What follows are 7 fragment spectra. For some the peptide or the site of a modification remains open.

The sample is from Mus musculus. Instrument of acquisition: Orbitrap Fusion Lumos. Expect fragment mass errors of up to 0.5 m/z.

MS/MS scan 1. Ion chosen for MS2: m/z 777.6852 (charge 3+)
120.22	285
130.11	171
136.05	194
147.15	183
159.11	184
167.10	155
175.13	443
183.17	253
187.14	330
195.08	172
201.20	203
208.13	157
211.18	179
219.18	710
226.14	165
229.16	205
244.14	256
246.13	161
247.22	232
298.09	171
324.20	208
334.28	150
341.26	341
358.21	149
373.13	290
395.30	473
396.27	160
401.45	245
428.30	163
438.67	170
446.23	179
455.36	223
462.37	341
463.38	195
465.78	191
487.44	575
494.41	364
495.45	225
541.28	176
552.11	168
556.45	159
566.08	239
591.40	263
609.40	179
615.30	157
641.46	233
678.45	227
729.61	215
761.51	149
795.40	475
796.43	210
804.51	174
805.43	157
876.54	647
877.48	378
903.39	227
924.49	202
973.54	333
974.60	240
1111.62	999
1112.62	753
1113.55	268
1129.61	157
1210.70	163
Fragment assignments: no assignments
Possible identities: unassigned

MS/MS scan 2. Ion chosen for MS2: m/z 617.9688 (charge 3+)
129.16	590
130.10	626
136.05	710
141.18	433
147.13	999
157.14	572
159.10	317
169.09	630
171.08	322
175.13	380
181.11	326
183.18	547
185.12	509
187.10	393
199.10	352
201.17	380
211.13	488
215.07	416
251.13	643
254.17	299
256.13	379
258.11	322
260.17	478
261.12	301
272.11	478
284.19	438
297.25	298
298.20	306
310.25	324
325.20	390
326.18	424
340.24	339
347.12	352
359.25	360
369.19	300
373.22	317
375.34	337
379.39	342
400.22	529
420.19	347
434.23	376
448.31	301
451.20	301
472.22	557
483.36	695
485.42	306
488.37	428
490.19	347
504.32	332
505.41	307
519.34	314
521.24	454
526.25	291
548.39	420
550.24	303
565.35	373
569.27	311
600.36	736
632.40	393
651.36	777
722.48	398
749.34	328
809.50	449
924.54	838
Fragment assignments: no assignments
Possible identities: unassigned

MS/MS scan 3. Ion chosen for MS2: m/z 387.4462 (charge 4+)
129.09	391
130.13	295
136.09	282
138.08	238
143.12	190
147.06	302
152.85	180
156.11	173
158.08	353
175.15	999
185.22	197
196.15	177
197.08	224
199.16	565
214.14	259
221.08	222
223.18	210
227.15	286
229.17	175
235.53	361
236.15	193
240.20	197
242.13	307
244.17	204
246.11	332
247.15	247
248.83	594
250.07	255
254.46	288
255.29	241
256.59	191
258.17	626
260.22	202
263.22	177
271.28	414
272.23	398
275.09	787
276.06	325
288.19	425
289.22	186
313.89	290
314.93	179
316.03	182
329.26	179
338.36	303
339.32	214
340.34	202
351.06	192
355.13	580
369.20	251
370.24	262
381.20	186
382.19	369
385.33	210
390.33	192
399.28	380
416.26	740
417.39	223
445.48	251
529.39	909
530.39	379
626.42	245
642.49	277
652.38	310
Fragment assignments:
| m/z | ion |
|---|---|
| 175.15 | y1 |
| 288.19 | y2 |
| 416.26 | y3 |
| 529.39 | y4 |
| 642.49 | y5 |
| 390.33 | y6^2+ |
| 275.09 | b2 |
| 138.08 | b2^2+ |
| 223.18 | b4-H3PO4^2+ |
| 417.39 | y3 13C |
| 530.39 | y4 13C |
Possible identities:
1. HHTS(ph)PQHILQIR 80%
2. HHT(ph)SPQHILQIR 20%
The site of the modification is ambiguous.

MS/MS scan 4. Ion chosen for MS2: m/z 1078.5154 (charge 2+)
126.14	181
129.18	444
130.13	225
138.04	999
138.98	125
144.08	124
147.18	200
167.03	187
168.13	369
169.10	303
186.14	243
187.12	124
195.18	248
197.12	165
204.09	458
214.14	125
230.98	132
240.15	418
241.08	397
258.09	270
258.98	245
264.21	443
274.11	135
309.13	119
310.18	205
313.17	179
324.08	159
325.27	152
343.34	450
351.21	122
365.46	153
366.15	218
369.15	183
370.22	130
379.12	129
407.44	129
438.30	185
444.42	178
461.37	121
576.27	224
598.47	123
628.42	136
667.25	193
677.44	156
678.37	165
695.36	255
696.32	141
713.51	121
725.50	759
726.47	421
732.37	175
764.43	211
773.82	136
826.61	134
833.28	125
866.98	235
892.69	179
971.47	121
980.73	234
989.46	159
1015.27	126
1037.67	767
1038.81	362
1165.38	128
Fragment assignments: no assignments
Possible identities: unassigned

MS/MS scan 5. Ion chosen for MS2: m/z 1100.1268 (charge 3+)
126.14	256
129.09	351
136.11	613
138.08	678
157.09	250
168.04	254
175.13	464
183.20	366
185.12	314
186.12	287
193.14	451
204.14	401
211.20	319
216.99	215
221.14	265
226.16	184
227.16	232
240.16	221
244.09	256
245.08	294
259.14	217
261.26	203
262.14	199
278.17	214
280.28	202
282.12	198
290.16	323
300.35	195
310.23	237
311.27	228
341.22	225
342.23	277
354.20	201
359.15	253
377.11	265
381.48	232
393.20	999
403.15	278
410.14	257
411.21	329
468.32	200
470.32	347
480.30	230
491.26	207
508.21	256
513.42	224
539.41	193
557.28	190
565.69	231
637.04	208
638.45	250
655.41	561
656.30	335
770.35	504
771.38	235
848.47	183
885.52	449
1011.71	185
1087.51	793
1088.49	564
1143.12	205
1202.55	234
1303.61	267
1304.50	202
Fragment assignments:
| m/z | ion |
|---|---|
| 175.13 | y1 |
| 393.20 | y3 |
| 655.41 | y5 |
| 770.35 | y6 |
| 885.52 | y7 |
| 1087.51 | y9 |
| 1202.55 | y10 |
| 1303.61 | y11 |
| 221.14 | b2 |
| 157.09 | y1-H2O |
| 1011.71 | y18-H2O^2+ |
| 290.16 | b3-H2O |
| 193.14 | a2 |
| 280.28 | a3 |
| 480.30 | a5 |
| 491.26 | y4-NH3 or b5-NH3 |
| 508.21 | y4 or b5 |
| 136.11 | Y immonium |
| 771.38 | y6 13C |
| 1088.49 | y9 13C |
| 1304.50 | y11 13C |
Possible identities:
1. GYSSLDQS(ph)PDEKPLVALDTDSDDDFDMSR 60%
2. GYS(ph)SLDQSPDEKPLVALDTDSDDDFDMSR 15%
3. GYSS(ph)LDQSPDEKPLVALDTDSDDDFDMSR 10%
4. none of these 15%
The site of the modification is ambiguous.

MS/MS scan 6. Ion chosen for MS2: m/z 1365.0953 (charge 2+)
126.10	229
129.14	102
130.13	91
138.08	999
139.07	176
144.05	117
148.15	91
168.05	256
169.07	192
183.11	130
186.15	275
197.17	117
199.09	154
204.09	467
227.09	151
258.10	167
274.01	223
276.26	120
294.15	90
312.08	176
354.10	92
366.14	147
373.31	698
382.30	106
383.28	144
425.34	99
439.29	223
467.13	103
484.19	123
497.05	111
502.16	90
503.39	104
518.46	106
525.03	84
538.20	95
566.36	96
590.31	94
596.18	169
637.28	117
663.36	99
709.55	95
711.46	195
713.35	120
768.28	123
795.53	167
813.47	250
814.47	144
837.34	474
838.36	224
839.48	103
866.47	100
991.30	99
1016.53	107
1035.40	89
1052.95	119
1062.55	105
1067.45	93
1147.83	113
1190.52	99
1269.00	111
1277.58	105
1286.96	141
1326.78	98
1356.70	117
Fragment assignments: no assignments
Possible identities: unidentified

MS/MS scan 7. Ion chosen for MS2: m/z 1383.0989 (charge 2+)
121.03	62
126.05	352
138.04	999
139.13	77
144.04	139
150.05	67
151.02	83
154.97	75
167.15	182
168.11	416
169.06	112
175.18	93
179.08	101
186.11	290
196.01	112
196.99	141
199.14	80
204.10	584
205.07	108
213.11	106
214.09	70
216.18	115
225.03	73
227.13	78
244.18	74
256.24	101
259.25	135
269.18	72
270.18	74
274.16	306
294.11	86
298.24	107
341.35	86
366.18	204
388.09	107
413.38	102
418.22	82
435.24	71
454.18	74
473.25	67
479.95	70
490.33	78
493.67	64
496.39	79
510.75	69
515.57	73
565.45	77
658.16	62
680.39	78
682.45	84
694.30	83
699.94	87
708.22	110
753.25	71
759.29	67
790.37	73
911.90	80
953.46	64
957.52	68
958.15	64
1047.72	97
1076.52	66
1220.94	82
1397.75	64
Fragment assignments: no assignments
Possible identities: no reliable match